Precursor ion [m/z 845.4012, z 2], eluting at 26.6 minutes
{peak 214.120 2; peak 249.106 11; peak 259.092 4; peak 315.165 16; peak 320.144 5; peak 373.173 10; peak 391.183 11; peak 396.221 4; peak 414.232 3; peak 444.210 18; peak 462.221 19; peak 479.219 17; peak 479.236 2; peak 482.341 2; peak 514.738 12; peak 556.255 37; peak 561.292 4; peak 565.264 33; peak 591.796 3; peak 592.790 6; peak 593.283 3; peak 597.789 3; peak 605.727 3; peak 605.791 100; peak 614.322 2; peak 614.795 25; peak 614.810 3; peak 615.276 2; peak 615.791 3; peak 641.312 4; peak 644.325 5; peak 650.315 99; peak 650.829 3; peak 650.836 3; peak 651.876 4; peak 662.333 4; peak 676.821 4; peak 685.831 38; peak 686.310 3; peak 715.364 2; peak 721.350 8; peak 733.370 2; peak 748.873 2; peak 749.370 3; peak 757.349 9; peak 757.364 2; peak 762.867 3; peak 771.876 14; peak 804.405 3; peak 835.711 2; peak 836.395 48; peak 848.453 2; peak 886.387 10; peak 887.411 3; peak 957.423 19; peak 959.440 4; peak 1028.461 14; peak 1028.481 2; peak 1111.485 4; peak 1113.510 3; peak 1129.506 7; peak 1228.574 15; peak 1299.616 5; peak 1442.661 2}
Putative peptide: [+42.0106]-SAEREAAEAATVAAATE
Assignment confidence: 99%
Elemental formula: C68H112N20O30
Monoisotopic mass: 1688.7853 Da
Explained intensity: 89%
Backbone bonds with an ion: 12 of 16
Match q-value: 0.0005
Protein match: Synaptic vesicle membrane protein VAT-1 homolog (Vat1, Q62465)
Protein's organism: Mus musculus
Measured neutral mass: 1688.788 Da
Stretches of unproven order: S1-E5
Peak identities:
214.120 AAA internal
249.106 y(2)
315.165 AAAT internal
320.144 y(3)
373.173 y(4)-H2O
391.183 y(4)
444.210 y(5)-H2O
462.221 y(5)
479.219 b(9) 2+
514.738 b(10) 2+
556.255 b(11)-H2O 2+
561.292 y(6)
565.264 b(11) 2+
605.791 b(12)-H2O 2+
614.795 b(12) 2+
615.276 b(5)
641.312 b(13)-H2O 2+
644.325 y(7)-H2O
650.315 b(13) 2+
662.333 y(7)
676.821 b(14)-H2O 2+
685.831 b(14) 2+
686.310 b(6)
715.364 y(8)-H2O
721.350 b(15) 2+
733.370 y(8)
757.349 b(7)
762.867 b(16)-H2O 2+
771.876 b(16) 2+
804.405 y(9)
836.395 precursor-H2O 2+
886.387 b(8)
957.423 b(9)
1028.461 b(10)
1111.485 b(11)-H2O
1129.506 b(11)
1228.574 b(12)
1299.616 b(13)

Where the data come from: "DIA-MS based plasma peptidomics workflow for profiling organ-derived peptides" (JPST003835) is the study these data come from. The specimen is from Mus musculus. Sample details: material: plasma; extract: endogenous peptide extract. No protease step here; the peptides were measured undigested. Measured on timsTOF HT.